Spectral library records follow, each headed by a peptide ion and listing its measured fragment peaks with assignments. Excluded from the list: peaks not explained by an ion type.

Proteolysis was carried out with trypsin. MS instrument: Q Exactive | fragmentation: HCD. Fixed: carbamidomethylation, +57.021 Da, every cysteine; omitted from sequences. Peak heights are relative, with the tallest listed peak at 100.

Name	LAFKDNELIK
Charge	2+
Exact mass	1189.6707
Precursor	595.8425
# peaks
(84.045,14%)[imm. E-H2O] (84.081,20%)[imm. K-NH3] (86.097,100%)[imm. L/I] (88.040,3%)[imm. D] (102.055,18%)[imm. E]
(120.081,46%)[imm. F] (129.102,58%)[y1-H2O] (130.086,22%)[y1-NH3] (147.113,60%)[y1] (157.133,35%)[a2]
(185.128,39%)[b2] (215.139,11%)[internal EL-CO] (242.187,2%)[y2-H2O] (243.133,9%)[internal EL] (260.196,18%)[y2]
(276.172,15%)[internal FK] (332.197,5%)[b3] (373.280,7%)[y3] (430.248,16%)[y7++] (503.782,67%)[y8++]
(539.301,39%)[y9++] (587.331,5%)[prec-NH3++] (616.366,9%)[y5] (671.349,6%)[b6-H2O] (713.385,7%)[y6-H2O]
(731.393,41%)[y6] (818.403,20%)[b7] (859.489,26%)[y7] (931.487,20%)[b8] (1006.554,29%)[y8]
(1044.564,8%)[b9] (1077.593,6%)[y9]
Confidence: almost certain